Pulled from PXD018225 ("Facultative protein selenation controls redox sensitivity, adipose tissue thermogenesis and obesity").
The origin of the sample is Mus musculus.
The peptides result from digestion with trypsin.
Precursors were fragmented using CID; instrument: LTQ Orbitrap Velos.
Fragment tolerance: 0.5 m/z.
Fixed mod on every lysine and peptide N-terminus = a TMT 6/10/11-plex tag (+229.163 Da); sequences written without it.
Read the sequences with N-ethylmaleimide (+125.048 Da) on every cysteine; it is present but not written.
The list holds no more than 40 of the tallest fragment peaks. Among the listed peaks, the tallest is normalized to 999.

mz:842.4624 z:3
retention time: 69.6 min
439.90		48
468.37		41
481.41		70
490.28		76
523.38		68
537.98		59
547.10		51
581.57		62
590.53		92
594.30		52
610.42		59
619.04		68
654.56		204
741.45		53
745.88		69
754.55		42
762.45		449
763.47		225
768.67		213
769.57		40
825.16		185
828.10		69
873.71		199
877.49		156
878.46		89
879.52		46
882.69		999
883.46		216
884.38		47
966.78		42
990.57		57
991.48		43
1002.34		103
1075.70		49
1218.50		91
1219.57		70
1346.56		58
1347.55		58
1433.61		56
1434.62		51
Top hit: AAQIGAHTLSGACLDPAAFK
ID confidence: 0.99
Mass error: +5.5 ppm | Matched intensity: 77% | Cleavages seen: 11 of 19 | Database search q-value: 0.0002 | Protein: Electron transfer flavoprotein-ubiquinone oxidoreductase, mitochondrial (Etfdh, Q921G7) | Protein positions: 105-124
Fragment assignments: 490.28 b(8)(2+), 523.38 y(2), 590.53 b(10)(2+), 594.30 y(3), 619.04 b(11)(2+), 654.56 b(12)(2+), 741.45 b(6), 762.45 y(5), 763.47 y(5)+i, 768.67 b(13)(2+), 825.16 b(14)(2+), 873.71 b(15)-H2O(2+), 877.49 y(6), 882.69 b(15)(2+), 990.57 y(7), 991.48 y(7)+i, 1002.34 b(18)(2+), 1218.50 y(8), 1219.57 y(8)+i, 1346.56 y(10), 1347.55 y(10)+i, 1433.61 y(11), 1434.62 y(11)+i